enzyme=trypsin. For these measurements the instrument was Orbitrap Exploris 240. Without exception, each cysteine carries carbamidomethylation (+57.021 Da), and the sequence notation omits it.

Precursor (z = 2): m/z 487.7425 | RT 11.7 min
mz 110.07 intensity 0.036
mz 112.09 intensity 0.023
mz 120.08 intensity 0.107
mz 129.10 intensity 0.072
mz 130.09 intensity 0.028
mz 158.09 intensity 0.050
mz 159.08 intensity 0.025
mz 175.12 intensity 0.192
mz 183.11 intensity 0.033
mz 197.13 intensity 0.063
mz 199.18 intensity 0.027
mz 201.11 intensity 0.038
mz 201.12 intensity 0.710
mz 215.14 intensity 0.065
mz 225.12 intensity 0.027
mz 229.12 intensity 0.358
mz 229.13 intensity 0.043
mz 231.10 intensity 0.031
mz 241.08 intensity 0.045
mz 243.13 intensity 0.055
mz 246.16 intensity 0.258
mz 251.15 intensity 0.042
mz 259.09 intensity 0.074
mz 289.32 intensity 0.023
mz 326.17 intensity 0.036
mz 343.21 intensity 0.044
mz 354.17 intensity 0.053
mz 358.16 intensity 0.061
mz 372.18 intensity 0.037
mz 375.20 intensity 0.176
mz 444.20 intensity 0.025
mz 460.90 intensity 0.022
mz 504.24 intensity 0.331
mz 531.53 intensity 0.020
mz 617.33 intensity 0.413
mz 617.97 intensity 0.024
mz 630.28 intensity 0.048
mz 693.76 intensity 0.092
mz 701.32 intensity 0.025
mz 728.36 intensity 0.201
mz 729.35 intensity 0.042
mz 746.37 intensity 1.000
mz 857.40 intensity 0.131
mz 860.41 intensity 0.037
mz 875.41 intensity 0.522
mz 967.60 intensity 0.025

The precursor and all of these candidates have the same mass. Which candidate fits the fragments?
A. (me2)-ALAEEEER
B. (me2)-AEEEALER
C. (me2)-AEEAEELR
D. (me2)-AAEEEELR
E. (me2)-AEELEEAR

Choice E, (me2)-AEELEEAR. A count of matched b and y ions gives 2 for A, 6 for B, 6 for C, 2 for D and 9 for E.

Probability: 85%
Peak assignments: [(112.09, "Imm-R-NH3"), (158.09, "y1-NH3"), (175.12, "y1"), (201.12, "a2"), (215.14, "int EL-CO"), (225.12, "int EL-H2O"), (229.12, "b2"), (229.13, "y2-NH3"), (231.10, "int EE-CO"), (241.08, "int EE-H2O"), (243.13, "int EL"), (246.16, "y2"), (259.09, "int EE"), (354.17, "int EEL-H2O"), (358.16, "b3"), (372.18, "int EEL"), (375.20, "y3"), (504.24, "y4"), (617.33, "y5"), (728.36, "y6-H2O"), (746.37, "y6"), (857.40, "y7-H2O"), (875.41, "y7")]